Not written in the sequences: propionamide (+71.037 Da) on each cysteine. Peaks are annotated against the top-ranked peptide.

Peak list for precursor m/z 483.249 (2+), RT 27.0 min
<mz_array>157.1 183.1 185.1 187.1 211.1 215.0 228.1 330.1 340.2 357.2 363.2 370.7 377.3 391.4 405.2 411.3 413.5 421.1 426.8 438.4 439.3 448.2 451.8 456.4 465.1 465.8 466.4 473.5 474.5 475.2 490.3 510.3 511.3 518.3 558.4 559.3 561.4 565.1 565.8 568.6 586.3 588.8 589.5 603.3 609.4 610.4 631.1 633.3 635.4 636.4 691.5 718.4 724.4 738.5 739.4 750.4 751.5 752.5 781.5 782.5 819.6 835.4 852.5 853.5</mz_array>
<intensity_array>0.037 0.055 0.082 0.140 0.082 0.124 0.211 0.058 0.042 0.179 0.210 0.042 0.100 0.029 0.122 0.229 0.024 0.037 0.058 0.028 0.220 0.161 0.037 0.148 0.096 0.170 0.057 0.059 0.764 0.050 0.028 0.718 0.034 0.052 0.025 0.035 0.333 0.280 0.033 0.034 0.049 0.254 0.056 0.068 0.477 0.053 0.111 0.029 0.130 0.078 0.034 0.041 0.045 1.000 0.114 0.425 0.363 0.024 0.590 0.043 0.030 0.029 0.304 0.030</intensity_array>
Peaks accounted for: {"y6": 738.5, "p-H2O^2": 474.5, "y4": 510.3, "y5": 609.4, "y7": 852.5, "b4-NH3": 439.3, "b2": 228.1, "y3": 363.2, "b3": 357.2, "b4": 456.4, "y6 isotope": 739.4, "b2-NH3": 211.1, "b5": 603.3, "y7^2": 426.8, "y5 isotope": 610.4, "b5-NH3": 586.3, "b3-NH3": 340.2, "y4 isotope": 511.3, "b7": 819.6, "y7 isotope": 853.5, "y7-NH3": 835.4}
Candidates:
1. LNEVFSEK (0.99)
Intensity explained: 50%
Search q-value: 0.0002

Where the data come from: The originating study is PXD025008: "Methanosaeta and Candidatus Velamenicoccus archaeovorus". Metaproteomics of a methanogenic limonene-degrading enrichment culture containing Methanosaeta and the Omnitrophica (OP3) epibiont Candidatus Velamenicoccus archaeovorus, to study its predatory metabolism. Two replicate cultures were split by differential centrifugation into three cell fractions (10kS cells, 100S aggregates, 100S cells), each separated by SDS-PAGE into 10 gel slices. Proteolytic enzyme: trypsin. Run on LTQ Orbitrap Velos, fragmented with CID. Fragment m/z values are accurate only to about 0.5.